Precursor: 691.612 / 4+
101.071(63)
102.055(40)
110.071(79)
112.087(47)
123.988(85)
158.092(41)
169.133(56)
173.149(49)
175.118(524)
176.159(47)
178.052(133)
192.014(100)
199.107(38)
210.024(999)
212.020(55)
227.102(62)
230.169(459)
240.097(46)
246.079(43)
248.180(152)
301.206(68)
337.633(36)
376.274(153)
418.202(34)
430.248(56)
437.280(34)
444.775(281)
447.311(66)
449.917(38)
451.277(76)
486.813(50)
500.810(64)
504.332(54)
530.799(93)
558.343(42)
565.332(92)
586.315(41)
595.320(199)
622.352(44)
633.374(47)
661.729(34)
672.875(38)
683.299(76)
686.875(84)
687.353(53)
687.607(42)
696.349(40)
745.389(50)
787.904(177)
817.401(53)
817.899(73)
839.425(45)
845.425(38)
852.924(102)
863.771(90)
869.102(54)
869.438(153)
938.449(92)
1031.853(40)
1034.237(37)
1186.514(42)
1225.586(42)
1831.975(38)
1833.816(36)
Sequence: (tmt)-AENK(tmt)VENESDEGDK(tmt)IQDR
Assignment confidence: confident
Monoisotopic mass: 2762.4291 Da | Matched intensity: 46% | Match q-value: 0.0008 | Residues whose order the peaks leave open: N3-K4, S9-D10, G12-D13, K14-I15, Q16-D17
Annotation: {"101.071": "immonium Q", "102.055": "immonium E", "112.087": "immonium R-NH3", "158.092": "y1-NH3", "175.118": "y1", "230.169": "cleaved tag", "301.206": "b1", "418.202": "y3", "430.248": "b2", "444.775": "y5++", "451.277": "b4++", "500.810": "b5++", "530.799": "y7++", "565.332": "b6++", "586.315": "y8-H2O++", "595.320": "y8++", "622.352": "b7++", "686.875": "b8++", "687.353": "precursor-NH3++++", "687.607": "precursor-NH3++++ iso1", "696.349": "y10++", "787.904": "b10++", "817.899": "y12++", "863.771": "b17+++", "938.449": "b13++"}

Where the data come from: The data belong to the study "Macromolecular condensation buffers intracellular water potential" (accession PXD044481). The sample is from Mus musculus. Sample conditions: material: primary lung fibroblasts; tmt channels: control, hypoosmotic, hyperosmotic, low temperature, high temperature (duplicates) mixed in one run. Enzyme: trypsin. Fragment spectra were generated by HCD and measured on Q Exactive.